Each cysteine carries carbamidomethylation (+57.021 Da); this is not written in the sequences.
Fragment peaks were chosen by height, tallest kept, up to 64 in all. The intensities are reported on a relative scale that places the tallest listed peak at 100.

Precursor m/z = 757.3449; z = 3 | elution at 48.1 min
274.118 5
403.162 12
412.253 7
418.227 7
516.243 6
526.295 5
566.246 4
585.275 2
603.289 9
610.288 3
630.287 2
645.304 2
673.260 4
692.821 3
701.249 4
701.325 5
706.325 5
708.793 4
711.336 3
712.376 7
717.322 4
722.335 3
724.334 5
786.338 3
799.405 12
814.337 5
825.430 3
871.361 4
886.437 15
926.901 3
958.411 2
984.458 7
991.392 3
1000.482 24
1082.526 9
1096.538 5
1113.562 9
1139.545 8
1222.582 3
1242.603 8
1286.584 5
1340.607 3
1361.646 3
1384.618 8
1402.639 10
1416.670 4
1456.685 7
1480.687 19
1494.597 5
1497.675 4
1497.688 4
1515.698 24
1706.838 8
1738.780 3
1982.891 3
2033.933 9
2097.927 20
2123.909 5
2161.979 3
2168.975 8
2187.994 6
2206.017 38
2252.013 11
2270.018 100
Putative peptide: TADM[Oxidation]EHLGIM[Oxidation]GPMIHADVGDK
Certainty: 0.99
PTMs: oxidation on M4 and oxidation on M10; Theoretical neutral mass: 2269.0177 Da; Precursor mass error: -2.1 ppm; Intensity explained: 41%; Bonds covered: 13 of 20; Protein match: Hephaestin (cp, A0A8C9YR00); Residues: 803-823
Peak labels:
m/z 418.227: y4
m/z 1082.526: y10
m/z 1139.545: y11 +G
m/z 1286.584: y12 +M[Oxidation]
m/z 1456.685: y14 +GI
m/z 1706.838: y16 +HL
m/z 1982.891: y18 +M[Oxidation]E
m/z 2097.927: y19 +D
m/z 2168.975: y20 +A
m/z 701.249: b6
m/z 814.337: b7 +L
m/z 871.361: b8 +G
m/z 566.246: b10²⁺ +IM[Oxidation]
m/z 708.793: b13²⁺ +GPM
m/z 926.901: b17²⁺
m/z 2123.909: b20 +VGD
m/z 1222.582: y12-CH4SO
m/z 2033.933: y19-CH4SO
m/z 673.260: a6
m/z 786.338: a7
m/z 2270.018: parent

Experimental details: Proteins were proteolysed with trypsin. Instrument for these spectra: timsTOF Pro.